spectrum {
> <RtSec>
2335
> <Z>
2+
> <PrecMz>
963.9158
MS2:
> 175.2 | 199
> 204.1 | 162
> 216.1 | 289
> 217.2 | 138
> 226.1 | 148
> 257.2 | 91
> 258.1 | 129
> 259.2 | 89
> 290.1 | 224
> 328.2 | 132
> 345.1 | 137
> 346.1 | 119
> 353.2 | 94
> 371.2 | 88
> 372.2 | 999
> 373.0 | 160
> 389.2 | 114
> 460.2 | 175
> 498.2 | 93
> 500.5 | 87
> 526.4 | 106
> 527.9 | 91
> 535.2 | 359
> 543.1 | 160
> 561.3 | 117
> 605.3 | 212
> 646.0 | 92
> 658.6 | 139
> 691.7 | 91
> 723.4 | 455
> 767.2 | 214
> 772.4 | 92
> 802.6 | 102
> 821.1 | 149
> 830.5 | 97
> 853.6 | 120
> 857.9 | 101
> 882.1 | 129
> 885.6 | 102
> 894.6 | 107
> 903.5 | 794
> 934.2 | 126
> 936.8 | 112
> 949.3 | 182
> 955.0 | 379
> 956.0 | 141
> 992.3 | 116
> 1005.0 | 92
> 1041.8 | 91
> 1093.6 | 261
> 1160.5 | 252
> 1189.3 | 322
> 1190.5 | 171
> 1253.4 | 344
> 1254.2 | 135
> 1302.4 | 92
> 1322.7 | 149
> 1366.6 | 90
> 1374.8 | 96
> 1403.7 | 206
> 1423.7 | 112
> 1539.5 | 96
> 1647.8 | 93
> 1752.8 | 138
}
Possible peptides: {"SQEDTIC[Carbamidomethyl]TM[Oxidation]FYYPQK": "99%"}
Modified residues: carbamidomethylation on C7 and oxidation on M9
Molecular formula: C84H123N19O29S2
Explained intensity: 37%
Source protein: Tyrosine-protein phosphatase non-receptor type 13 (PTPN13, Q12923)
Precursor neutral mass: 1925.817 Da
Residues the ladder does not order: S1-Q2, M9-Y11, P13-K15
Matched peaks: b2 = 216.1, y2-H2O = 257.2, y2-NH3 = 258.1, b3-NH3 = 328.2, b3 = 345.1, y3 = 372.2, y3 iso1 = 373.0, b4 = 460.2, y4 = 535.2, b5-H2O = 543.1, b5 = 561.3, precursor-H2O²⁺ = 955.0, y7 = 992.3, y8 = 1093.6, y9 = 1253.4, y9 iso1 = 1254.2, y10 = 1366.6, a14 = 1752.8

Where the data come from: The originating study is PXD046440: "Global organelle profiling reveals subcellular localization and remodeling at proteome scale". Species in the dataset: Homo sapiens and Human coronavirus OC43. Sample conditions: strain: HEK293; material: cells. The digest was prepared with trypsin. Instrument: Orbitrap Fusion Lumos, HCD. Fragment masses are of low resolution, good to about 0.5 m/z.